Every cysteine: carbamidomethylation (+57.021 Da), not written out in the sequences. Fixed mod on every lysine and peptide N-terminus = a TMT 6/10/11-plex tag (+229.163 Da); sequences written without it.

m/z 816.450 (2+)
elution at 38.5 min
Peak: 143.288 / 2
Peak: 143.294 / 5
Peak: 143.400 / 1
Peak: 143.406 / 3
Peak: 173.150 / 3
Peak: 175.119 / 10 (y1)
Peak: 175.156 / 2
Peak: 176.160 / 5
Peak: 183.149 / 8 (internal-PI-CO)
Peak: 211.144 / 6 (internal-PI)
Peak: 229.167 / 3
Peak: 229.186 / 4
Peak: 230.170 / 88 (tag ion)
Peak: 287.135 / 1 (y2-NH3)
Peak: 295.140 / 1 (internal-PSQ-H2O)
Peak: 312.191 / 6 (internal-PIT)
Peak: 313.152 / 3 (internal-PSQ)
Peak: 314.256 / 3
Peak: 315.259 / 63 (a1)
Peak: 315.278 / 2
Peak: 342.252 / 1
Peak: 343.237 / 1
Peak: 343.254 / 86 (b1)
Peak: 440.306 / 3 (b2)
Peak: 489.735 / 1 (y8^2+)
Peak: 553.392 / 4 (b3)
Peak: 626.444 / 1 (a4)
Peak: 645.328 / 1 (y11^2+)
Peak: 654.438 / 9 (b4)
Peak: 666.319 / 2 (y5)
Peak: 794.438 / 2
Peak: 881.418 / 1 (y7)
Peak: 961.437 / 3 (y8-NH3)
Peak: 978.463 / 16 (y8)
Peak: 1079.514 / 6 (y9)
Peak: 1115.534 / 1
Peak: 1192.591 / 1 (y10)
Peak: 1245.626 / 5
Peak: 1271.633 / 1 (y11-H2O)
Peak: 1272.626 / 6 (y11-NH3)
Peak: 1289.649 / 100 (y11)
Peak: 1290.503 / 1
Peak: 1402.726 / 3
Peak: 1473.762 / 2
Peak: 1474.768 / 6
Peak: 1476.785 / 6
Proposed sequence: IPITPSQSFQER
Estimated probability: 99%
Modifications: only the fixed ones; Chemical formula: C70[13C]4H119N18[15N]O22; Monoisotopic mass: 1630.8882 Da; Neutral mass: 1630.885 Da; Residues whose order the peaks leave open: S6-Q7, S8-E11

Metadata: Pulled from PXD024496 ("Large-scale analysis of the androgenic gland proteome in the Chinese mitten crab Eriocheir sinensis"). Species: Eriocheir sinensis. Proteome profiling of the androgenic gland of the Chinese mitten crab, part of a genome project that combined multiple omics to study sexual development. Androgenic gland samples from three crabs were analysed with no experimental groups. Sample conditions: material: androgenic gland. Proteins were cut into peptides with trypsin. These are HCD spectra acquired on Q Exactive HF.